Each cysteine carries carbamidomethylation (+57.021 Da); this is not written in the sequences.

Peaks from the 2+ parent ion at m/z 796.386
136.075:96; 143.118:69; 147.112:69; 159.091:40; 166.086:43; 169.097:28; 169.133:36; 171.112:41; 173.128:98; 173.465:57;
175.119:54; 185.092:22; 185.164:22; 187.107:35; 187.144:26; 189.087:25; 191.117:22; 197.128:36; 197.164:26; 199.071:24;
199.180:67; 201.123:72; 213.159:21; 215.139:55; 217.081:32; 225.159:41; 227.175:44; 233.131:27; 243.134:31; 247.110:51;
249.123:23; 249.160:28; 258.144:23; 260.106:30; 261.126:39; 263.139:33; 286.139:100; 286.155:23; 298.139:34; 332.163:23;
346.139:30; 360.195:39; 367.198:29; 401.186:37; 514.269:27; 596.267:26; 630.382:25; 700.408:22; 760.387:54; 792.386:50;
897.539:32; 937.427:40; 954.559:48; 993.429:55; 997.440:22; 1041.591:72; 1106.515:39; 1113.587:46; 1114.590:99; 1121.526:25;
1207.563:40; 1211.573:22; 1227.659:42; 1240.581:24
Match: AVDVTLSYFNDGYK
How sure: almost certain
Also possible: none in contention
Modified residues: none; Elemental formula: C73H106N16O24; Monoisotopic mass: 1590.7566 Da; Share of listed intensity explained: 22%; Bonds covered: 8 of 13; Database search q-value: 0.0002; Neutral mass: 1590.757 Da
Peak annotations:
* 286.139 = b(3)
* 136.075 = Imm-Y
* 147.112 = y(1)
* 143.118 = a(2)
* 993.429 = y(8)
* 171.112 = b(2)
* 1207.563 = y(10)
* 1106.515 = y(9)
* 367.198 = y(3)
* 596.267 = y(5)
* 258.144 = a(3)

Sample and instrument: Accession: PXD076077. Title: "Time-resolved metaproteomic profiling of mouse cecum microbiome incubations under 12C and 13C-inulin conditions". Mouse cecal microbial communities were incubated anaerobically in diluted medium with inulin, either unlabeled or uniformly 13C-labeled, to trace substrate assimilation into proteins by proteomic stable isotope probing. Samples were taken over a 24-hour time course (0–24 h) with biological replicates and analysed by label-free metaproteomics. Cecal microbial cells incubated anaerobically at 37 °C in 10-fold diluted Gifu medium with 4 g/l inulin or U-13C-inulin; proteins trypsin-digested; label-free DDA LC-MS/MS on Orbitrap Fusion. Protein cleavage by trypsin. Instrument: Orbitrap Fusion, HCD.